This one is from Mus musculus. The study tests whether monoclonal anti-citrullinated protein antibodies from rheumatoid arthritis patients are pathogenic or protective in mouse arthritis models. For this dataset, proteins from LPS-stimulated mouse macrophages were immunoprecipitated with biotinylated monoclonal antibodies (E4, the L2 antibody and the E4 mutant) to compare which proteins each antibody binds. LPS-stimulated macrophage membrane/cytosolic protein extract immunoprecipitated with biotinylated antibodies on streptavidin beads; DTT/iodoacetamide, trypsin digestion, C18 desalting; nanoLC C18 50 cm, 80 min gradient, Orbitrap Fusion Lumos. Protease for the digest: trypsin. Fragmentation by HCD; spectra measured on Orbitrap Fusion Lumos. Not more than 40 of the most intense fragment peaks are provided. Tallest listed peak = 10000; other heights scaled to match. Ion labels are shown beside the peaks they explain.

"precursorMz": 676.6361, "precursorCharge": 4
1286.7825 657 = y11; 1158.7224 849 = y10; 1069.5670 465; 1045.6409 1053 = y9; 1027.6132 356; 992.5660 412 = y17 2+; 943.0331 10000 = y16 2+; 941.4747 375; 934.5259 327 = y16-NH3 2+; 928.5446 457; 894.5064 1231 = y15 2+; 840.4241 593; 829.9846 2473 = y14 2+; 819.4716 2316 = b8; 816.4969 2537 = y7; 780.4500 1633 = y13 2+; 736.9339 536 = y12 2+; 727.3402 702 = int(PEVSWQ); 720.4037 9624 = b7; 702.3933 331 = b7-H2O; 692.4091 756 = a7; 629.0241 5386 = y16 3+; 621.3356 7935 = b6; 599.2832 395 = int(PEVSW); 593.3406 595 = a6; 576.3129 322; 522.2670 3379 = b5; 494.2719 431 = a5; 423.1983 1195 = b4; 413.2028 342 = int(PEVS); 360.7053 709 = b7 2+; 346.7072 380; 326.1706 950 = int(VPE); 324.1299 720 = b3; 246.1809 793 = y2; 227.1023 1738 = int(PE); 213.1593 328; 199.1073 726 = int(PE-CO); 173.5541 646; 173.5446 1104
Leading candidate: GHEVVVVVPEVSWQLTKPLNFVVK (99%)
Mods: none
Elemental formula: C128H203N31O33
Share of listed intensity explained: 92%
Backbone bonds with an ion: 15 of 23
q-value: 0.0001
Organism: Mus musculus
Order taken from the database: G1-E3, T16-K17, P18-V22, V23-K24